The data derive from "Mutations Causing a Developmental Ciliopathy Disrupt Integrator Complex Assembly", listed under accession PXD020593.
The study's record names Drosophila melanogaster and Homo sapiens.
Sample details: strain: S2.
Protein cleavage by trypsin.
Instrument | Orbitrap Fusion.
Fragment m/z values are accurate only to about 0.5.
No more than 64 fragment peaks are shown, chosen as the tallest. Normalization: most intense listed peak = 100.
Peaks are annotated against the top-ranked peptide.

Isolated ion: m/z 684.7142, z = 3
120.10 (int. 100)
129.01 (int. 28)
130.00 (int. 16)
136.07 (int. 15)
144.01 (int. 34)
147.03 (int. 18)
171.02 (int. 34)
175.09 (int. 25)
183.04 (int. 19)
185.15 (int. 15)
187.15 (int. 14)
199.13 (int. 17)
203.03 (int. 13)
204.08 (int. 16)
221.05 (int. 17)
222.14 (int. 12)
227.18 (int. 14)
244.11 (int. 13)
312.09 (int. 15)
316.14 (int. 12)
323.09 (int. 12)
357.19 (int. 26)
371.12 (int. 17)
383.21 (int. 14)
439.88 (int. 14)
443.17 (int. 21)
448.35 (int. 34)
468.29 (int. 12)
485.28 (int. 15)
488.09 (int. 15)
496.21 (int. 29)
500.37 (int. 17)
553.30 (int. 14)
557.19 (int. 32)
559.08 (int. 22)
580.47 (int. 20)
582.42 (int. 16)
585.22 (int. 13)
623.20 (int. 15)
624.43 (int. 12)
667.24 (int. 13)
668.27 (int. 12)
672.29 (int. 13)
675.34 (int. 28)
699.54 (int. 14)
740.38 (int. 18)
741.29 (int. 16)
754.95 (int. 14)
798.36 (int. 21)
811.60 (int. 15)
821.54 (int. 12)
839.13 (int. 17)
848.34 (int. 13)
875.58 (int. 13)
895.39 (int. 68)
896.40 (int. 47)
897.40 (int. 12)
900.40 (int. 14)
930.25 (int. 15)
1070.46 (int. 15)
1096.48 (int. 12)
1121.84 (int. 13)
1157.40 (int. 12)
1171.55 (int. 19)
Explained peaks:
m/z 147.03: y1 +K
m/z 204.08: y2 +G
m/z 443.17: y5 +PAA
m/z 557.19: y6 +N
m/z 798.36: y8 +LQ
m/z 895.39: y9 +P
m/z 448.35: y9^2
m/z 312.09: b3 +LPT
m/z 496.21: b5 +LA
m/z 740.38: b7 +PF
m/z 129.01: y1-H2O
m/z 667.24: y7-H2O
m/z 675.34: b13-H2O^2
m/z 183.04: a2
m/z 120.10: Imm-F
ID: LPTLAPFVGFNPLQNPAAGK (99%)
Precursor error: +0.2 ppm; From protein: Polycomb group protein Psc (Psc, P35820); Protein positions: 1316-1335; Organism: Drosophila melanogaster; Order not fixed by the main ion series: L1-T3, L4-A5, P6-F7, V8-N11, L13-Q14, P16-A18